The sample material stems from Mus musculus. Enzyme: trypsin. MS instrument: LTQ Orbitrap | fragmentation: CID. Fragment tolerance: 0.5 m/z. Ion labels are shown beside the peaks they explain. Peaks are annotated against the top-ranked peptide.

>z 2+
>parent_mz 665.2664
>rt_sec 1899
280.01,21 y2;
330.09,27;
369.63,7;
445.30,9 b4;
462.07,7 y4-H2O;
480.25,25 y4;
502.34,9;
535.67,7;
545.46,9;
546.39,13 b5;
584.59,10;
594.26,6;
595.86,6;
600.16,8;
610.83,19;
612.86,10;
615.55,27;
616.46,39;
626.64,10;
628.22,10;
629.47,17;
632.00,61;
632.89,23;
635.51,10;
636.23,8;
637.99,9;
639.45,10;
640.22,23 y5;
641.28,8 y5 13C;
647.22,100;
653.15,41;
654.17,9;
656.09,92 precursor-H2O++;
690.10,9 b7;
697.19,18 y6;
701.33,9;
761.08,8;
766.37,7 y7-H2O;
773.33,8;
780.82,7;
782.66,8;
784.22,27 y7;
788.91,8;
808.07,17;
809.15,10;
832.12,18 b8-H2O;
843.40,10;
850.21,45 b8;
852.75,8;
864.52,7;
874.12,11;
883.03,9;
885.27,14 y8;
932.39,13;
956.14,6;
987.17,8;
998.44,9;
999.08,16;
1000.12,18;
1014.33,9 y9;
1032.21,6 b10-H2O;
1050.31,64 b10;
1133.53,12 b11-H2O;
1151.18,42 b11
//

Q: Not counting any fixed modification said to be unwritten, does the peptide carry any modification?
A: Yes, report carbamidomethylation on C8 and carbamidomethylation on C12.

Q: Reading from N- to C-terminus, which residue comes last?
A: Cysteine, symbol C.

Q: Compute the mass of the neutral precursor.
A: 1328.518 Da, which is the difference m/z − 1.00728 multiplied by 2.

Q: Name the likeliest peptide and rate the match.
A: VTDETSGC(cam)SLTC(cam) [99%]

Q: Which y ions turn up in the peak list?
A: y2, y4, y5, y6, y7, y8 and y9.

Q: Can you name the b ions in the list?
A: b4, b5, b7, b8, b10 and b11.